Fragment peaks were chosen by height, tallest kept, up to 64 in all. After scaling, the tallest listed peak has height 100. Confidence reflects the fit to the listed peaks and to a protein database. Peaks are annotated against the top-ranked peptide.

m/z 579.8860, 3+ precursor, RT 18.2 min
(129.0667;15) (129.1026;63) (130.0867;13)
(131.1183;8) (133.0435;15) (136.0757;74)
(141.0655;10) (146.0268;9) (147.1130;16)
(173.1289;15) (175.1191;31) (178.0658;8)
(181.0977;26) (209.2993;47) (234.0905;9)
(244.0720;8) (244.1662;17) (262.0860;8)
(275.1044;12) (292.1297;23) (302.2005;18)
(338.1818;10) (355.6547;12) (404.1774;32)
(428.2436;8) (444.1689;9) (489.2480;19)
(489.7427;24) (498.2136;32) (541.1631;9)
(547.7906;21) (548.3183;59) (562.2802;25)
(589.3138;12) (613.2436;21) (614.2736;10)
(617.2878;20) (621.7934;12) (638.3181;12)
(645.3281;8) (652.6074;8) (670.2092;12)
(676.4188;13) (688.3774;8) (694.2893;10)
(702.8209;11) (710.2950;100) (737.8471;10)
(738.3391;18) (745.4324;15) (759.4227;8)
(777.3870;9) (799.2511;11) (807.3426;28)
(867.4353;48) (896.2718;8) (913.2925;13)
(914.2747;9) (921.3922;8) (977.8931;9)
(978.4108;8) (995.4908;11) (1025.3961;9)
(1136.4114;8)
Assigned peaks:
133.0435: Imm-C(cam)
136.0757: Imm-Y
175.1191: y1
262.0860: a2
338.1818: y2
355.6547: y5^2+
404.1774: y6^2+
498.2136: y3
613.2436: y4
670.2092: b5-18
710.2950: y5
799.2511: b6-18
807.3426: y6
913.2925: b7-18
914.2747: b7-17
921.3922: y7
Top hit: EC[Carbamidomethyl]C[Carbamidomethyl]HTENPPDC[Carbamidomethyl]YR
Posterior probability: 0.99
Elemental formula: C68H100N22O26S3
Calculated monoisotopic mass: 1736.6341 Da
Intensity explained: 35%
Cleavages seen: 7 of 12
Source protein: Afamin (AFM, A0A452RML3)
Residues: 383-395

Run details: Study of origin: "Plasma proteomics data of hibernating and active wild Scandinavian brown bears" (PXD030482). Organism of origin: Ursus arctos arctos. Sample details: material: blood plasma (EDTA); extract: 50K MWCO filter permeate. Digested with trypsin. Data were collected with HCD fragmentation on Q Exactive HF.